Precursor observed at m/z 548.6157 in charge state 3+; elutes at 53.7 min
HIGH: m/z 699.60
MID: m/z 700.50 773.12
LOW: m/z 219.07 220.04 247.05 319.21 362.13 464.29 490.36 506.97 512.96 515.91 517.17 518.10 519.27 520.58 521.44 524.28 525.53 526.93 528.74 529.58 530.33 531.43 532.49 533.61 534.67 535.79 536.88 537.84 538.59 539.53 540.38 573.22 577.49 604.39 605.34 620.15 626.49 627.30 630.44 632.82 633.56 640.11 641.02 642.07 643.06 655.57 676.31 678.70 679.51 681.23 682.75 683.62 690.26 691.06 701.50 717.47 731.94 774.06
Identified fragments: 604.39 -> y5; 512.96 -> y9++; 577.49 -> y10++; 642.07 -> y11++; 699.60 -> y12++; 773.12 -> y13++; 247.05 -> b2; 219.07 -> a2; 605.34 -> y5 isotope
Interpretation: VFDEEGHLISQIEK
Confidence: confident
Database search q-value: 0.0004; Neutral mass: 1642.825 Da; Order taken from the database: G6-I9, S10-K14

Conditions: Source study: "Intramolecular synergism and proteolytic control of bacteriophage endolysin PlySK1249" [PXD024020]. Organisms in this study: Streptococcus agalactiae FSL S3-026 and Streptococcus dysgalactiae subsp. equisimilis SK1249. Peptidoglycan digests were filtered (5 kDa) and C18-desalted; gel bands and FASP-digested fractions were trypsin-digested. Nano-LC C18 reversed phase, data-dependent HCD on Q Exactive Plus or Orbitrap Fusion. Cleaved with trypsin. Fragment masses are of low resolution, good to about 0.5 m/z.